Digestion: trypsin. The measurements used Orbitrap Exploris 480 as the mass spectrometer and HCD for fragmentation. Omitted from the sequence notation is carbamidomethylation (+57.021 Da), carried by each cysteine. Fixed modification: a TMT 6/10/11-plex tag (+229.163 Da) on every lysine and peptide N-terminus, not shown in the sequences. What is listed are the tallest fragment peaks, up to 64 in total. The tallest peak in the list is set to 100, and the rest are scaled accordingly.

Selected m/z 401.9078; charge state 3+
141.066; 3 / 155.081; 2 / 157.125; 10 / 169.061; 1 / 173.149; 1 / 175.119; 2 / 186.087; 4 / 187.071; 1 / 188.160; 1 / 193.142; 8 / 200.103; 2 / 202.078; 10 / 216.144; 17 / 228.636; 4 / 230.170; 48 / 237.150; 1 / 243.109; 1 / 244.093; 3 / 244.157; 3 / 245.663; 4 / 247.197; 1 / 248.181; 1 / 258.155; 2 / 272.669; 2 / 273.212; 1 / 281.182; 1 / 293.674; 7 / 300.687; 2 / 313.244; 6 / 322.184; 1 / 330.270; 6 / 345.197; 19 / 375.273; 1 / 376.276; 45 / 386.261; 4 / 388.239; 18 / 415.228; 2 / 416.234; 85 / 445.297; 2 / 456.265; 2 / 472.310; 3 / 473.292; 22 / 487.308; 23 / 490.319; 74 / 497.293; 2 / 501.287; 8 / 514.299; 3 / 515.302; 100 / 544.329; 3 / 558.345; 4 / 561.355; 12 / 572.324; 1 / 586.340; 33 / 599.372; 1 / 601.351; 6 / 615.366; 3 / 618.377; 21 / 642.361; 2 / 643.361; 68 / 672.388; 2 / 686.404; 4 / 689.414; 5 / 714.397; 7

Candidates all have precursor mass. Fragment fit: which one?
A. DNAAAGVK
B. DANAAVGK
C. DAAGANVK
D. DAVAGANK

D fits best. The number of matched b and y ions is 2 for A, 3 for B, 3 for C and 13 for D.

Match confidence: 99%
Fragment assignments: y1 376.276 | y2 490.319 | y2^2 245.663 | y3 561.355 | y3^2 281.182 | y4 618.377 | y5 689.414 | b1 345.197 | b2 416.234 | b3 515.302 | b4 586.340 | b5 643.361 | b6 714.397 | y2-H2O 472.310 | y2-NH3 473.292 | y2-NH3^2 237.150 | y3-NH3 544.329 | y3-NH3^2 272.669 | y4-NH3 601.351 | y5-NH3 672.388 | b3-H2O 497.293 | a2 388.239 | a3 487.308 | a4 558.345 | a5 615.366 | a6 686.404 | internal AN 186.087 | internal AGA 200.103 | internal GAN 243.109 | intact tag 230.170